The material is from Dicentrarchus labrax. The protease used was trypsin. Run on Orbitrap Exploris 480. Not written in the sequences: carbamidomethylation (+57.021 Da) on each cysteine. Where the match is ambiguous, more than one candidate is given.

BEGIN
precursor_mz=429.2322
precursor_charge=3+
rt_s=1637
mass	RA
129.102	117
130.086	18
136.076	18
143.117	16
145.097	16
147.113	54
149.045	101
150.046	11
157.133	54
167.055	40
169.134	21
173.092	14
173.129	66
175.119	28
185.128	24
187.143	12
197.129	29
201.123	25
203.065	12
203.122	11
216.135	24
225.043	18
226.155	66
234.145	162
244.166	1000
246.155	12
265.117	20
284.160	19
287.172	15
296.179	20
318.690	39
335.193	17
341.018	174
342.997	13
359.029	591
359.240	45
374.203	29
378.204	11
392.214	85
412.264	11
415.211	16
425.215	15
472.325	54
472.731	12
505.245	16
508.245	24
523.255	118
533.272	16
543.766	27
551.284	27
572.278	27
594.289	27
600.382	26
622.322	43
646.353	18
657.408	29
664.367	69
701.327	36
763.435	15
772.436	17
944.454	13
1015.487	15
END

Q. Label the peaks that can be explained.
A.
y_1 +K	147.113
y_2 +S	234.145
y_3 +T	335.193
y_4 +G	392.214
y_5 +M	523.255
y_6 +V	622.322
b_3 +TGK	287.172
b_5 +TY	551.284
b_6 +L	664.367
b_7 +V	763.435
y_1-H2O	129.102
y_1-NH3	130.086
y_2-H2O	216.135
y_4-H2O	374.203
y_5-H2O	505.245
b_5-H2O	533.272
b_6-H2O	646.353
immonium Y	136.076

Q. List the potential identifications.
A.
#1 TGKTYLVMGTSK (0.99)

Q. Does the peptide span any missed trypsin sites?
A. 1; cleavage was missed after K3.

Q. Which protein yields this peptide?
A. NTR domain-containing protein (A0A8C4F0G1), residues 401 to 412.